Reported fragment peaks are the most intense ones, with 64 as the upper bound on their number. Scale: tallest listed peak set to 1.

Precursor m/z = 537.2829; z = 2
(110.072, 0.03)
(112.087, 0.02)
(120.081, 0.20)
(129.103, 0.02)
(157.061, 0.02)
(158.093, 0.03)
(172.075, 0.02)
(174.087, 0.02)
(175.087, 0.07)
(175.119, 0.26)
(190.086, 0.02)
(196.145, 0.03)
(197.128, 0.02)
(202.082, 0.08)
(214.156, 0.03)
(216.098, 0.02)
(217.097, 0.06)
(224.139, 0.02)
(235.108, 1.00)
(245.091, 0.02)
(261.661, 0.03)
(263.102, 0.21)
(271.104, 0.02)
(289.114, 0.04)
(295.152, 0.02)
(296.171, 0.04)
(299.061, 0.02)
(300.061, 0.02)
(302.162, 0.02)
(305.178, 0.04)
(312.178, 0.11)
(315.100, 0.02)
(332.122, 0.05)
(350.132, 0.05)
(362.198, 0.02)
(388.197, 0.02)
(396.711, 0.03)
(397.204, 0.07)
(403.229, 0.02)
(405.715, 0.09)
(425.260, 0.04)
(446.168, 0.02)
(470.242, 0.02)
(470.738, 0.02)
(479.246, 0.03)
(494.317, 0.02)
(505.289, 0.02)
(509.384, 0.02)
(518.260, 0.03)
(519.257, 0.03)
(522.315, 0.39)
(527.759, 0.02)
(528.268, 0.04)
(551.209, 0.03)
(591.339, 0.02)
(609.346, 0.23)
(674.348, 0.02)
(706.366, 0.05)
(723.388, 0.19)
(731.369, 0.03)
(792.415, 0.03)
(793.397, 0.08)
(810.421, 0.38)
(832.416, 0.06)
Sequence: QLTGGVDVER (90%)
Modifications: none; Elemental formula: C44H76N14O17; Calculated mass: 1072.5513 Da; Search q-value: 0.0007; Protein match: Eukaryotic translation initiation factor 4 gamma 3 (EIF4G3, O43432); Position in protein: 1179-1188; Taxon: Homo sapiens; Neutral mass: 1072.551 Da; Order not fixed by the main ion series: Q1-L2, G5-V6, V8-E9
Ions assigned: [(112.087, "immonium R-NH3"), (158.093, "y1-NH3"), (175.119, "y1"), (214.156, "a2"), (224.139, "b2-H2O"), (403.229, "y3"), (518.260, "y4"), (674.348, "y6"), (731.369, "y7"), (832.416, "y8")]

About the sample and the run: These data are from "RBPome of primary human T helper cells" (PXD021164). The sample was obtained from Homo sapiens. Sample details: material: CD4+ T helper cells (TH0 culture); treatment: UV crosslinking; extract: oligo-dT RNA interactome capture eluate, RNase treated. Digestion was done with trypsin. Fragment spectra were generated by HCD and measured on Q Exactive HF.